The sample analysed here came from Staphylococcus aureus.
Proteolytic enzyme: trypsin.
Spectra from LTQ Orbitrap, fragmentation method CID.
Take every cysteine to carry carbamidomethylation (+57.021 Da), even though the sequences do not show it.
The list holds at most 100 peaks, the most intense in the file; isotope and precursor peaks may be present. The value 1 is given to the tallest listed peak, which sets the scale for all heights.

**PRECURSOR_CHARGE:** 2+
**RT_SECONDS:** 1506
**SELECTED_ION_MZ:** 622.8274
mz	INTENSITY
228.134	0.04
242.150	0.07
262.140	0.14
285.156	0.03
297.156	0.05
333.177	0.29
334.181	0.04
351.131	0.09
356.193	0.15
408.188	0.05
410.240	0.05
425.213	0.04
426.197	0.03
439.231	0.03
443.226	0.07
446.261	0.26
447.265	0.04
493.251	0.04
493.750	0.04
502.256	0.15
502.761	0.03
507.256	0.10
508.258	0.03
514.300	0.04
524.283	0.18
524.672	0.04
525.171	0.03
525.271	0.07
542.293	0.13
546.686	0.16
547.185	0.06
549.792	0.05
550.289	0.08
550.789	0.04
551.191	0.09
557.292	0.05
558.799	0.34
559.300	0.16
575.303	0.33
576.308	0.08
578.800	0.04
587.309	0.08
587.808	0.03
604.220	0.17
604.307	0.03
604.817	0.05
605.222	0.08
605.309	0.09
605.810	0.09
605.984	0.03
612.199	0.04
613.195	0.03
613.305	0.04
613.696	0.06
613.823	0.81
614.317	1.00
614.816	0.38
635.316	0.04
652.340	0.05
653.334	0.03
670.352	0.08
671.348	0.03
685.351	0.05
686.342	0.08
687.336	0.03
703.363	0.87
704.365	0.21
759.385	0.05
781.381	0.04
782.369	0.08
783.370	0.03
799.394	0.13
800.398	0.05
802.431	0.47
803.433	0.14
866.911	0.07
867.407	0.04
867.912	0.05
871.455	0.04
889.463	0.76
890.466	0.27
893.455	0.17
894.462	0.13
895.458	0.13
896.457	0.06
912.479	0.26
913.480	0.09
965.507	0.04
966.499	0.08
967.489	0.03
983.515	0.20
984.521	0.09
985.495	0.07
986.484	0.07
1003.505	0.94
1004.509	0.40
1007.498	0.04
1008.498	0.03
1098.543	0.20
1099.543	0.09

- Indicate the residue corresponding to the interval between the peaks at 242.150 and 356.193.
  With a residue mass of 114.043, asparagine (N) matches the gap of 114.043.

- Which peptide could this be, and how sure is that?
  {"AGINSVQELADK": "very strong"}

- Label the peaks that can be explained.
  614.32 → p-NH3^2
1003.51 → y9
703.36 → y6
613.82 → p-H2O^2
889.46 → y8
802.43 → y7
1004.51 → y9+i
614.82 → p-NH3^2+i
558.80 → y10^2
575.30 → y5
333.18 → y3
890.47 → y8+i
446.26 → y4
912.48 → b9
704.37 → y6+i
1098.54 → b11
983.52 → b10
524.28 → b6-H2O
559.30 → y10^2+i
502.26 → y9^2
356.19 → b4
803.43 → y7+i
262.14 → y2
542.29 → b6
799.39 → b8
1099.54 → b11+i
913.48 → b9+i
984.52 → b10+i
576.31 → y5+i
587.31 → y11^2
550.29 → y10-NH3^2
670.35 → b7
782.37 → b8-NH3
686.34 → y6-NH3
986.48 → y9-NH3
525.27 → b6-NH3
443.23 → b5
242.15 → b3
985.50 → y9-H2O
549.79 → y10-H2O^2
557.29 → y5-H2O
685.35 → y6-H2O
652.34 → b7-H2O
800.40 → b8+i
334.18 → y3+i
578.80 → y11-NH3^2
425.21 → b5-H2O
514.30 → a6
871.46 → y8-H2O
493.25 → y9-H2O^2
228.13 → internal IN
447.27 → y4+i
781.38 → b8-H2O
550.79 → y10-NH3^2+i
965.51 → b10-H2O
493.75 → y9-H2O^2+i
426.20 → b5-NH3
502.76 → y9^2+i
783.37 → b8-NH3+i
587.81 → y11^2+i
285.16 → internal GIN

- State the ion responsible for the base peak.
  The m/z 614.317 peak is p-NH3^2, meaning the whole peptide after loss of ammonia.